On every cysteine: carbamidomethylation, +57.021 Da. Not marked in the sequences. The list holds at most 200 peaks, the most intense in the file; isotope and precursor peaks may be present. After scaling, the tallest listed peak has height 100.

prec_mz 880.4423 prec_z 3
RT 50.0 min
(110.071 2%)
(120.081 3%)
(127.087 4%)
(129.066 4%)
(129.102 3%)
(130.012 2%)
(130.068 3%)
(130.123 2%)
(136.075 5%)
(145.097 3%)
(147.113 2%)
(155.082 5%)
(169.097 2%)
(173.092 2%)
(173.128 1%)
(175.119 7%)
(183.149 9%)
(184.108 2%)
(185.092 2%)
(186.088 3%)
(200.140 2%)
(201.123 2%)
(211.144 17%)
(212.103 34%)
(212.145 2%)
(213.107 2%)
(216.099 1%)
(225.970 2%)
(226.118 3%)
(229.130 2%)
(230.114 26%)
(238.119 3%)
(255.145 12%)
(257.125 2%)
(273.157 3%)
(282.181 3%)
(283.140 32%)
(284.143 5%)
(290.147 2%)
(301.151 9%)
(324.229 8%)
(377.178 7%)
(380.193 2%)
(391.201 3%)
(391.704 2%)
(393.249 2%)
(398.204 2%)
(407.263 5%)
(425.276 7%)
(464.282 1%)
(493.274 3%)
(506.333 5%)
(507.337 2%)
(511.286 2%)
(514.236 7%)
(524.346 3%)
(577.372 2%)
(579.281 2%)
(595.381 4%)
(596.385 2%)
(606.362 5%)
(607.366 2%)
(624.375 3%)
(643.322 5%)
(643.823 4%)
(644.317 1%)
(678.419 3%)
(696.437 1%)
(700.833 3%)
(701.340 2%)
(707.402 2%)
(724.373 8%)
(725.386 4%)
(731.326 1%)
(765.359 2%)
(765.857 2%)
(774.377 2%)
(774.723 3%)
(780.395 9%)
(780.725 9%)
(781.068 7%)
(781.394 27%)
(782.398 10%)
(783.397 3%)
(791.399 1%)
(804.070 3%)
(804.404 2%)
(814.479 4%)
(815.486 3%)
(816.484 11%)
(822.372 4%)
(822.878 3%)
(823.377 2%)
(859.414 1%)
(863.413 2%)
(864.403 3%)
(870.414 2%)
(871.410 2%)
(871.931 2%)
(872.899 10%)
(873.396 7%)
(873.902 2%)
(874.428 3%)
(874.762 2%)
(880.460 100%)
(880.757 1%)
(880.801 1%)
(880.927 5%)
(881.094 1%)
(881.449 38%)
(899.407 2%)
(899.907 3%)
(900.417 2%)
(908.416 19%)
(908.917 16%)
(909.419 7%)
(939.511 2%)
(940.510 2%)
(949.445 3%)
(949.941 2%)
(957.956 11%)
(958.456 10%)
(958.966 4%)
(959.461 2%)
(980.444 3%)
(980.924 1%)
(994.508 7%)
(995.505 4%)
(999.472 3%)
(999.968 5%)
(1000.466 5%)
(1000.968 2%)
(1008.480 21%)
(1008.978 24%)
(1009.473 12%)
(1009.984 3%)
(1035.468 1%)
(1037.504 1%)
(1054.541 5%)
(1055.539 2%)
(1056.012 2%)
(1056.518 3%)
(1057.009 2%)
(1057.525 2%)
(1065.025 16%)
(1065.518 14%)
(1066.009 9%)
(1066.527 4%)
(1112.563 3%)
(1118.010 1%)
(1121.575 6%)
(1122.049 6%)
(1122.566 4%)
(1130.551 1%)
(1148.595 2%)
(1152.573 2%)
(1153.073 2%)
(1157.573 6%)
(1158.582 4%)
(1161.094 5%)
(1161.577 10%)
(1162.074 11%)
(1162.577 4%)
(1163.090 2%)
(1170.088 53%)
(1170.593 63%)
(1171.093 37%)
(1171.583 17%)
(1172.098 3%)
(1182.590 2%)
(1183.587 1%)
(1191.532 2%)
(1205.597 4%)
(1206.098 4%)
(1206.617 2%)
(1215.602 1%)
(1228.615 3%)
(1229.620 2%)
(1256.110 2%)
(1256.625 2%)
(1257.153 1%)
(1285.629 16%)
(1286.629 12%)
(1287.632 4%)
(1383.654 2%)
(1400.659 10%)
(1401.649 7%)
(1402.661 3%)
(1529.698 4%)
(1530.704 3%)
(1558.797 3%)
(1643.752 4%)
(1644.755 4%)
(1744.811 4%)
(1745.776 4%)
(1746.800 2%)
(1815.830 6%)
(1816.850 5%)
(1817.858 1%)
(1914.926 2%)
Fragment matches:
175.119  y1 +R
290.147  y2 +D
377.178  y3 +S
514.236  y4 +H
724.373  y6 +PL
781.394  y7 +G
391.201  y7++
994.508  y9 +NV
1157.573  y10 +Y
579.281  y10++
1228.615  y11 +A
1285.629  y12 +G
643.322  y12++
1400.659  y13 +N[+0.9840]
700.833  y13++
1529.698  y14 +E
765.359  y14++
1643.752  y15 +N
822.372  y15++
1744.811  y16 +T
872.899  y16++
1815.830  y17 +A
908.416  y17++
957.956  y18++ +V
1008.480  y19++ +T
1065.025  y20++ +I
1121.575  y21++ +L
1170.088  y22++ +P
1205.597  y23++ +A
804.070  y23+++
129.066  b2 +GA
230.114  b3 +T
301.151  b4 +A
398.204  b5 +P
511.286  b6 +L
624.375  b7 +I
899.407  y17-H2O++
899.907  y17-NH3++
949.445  y18-NH3++
999.472  y19-H2O++
999.968  y19-NH3++
1056.012  y20-H2O++
1056.518  y20-NH3++
1112.563  y21-H2O++
1161.094  y22-H2O++
1161.577  y22-NH3++
212.103  b3-H2O
283.140  b4-H2O
380.193  b5-H2O
493.274  b6-H2O
606.362  b7-H2O
707.402  b8-H2O
273.157  a4
874.428  prec-H2O+++
127.087  int. GP-CO
145.097  int. AT-CO
155.082  int. GP
169.097  int. AP
173.092  int. AT
173.128  int. TV-CO
183.149  int. PL-CO
201.123  int. TV
211.144  int. PL
216.099  int. TN
282.181  int. APL
324.229  int. PLI
425.276  int. PLIT
524.346  int. PLITV
595.381  int. PLITVA
110.071  H immonium
136.075  Y immonium
213.107  b3-H2O iso1
284.143  b4-H2O iso1
391.704  y7++ iso1
596.385  int. PLITVA iso1
607.366  b7-H2O iso1
643.823  y12++ iso1
701.340  y13++ iso1
765.857  y14++ iso1
782.398  y7 iso1
783.397  y7 iso2
804.404  y23+++ iso1
822.878  y15++ iso1
823.377  y15++ iso2
873.396  y16++ iso1
873.902  y16++ iso2
874.762  prec-H2O+++ iso1
908.917  y17++ iso1
909.419  y17++ iso2
949.941  y18-NH3++ iso1
958.456  y18++ iso1
995.505  y9 iso1
1000.466  y19-NH3++ iso1
1000.968  y19-NH3++ iso2
1008.978  y19++ iso1
1009.473  y19++ iso2
1065.518  y20++ iso1
1158.582  y10 iso1
1162.074  y22-NH3++ iso1
1162.577  y22-NH3++ iso2
1170.593  y22++ iso1
1171.093  y22++ iso2
1206.098  y23++ iso1
1229.620  y11 iso1
1286.629  y12 iso1
1287.632  y12 iso2
1530.704  y14 iso1
1644.755  y15 iso1
ID: GATAPLITVATNEN[+0.9840]GAYNVGPLHSDR (confident)
Modified residues: deamidation on N14
Theoretical neutral mass: 2638.2987 Da
Precursor mass error: +2.4 ppm
Neutral mass: 2638.305 Da
Order not shown by the fragments: G1-A2, N18-V19, P21-L22

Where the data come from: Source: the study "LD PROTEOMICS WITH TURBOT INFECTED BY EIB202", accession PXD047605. The sample was sourced from Scophthalmus maximus. Conditions of this sample: material: liver lipid droplets; time: 48 hours post-injection; treatment: PBS injection (control). Digestion protease: trypsin. Precursors were fragmented using HCD; instrument: Q Exactive HF.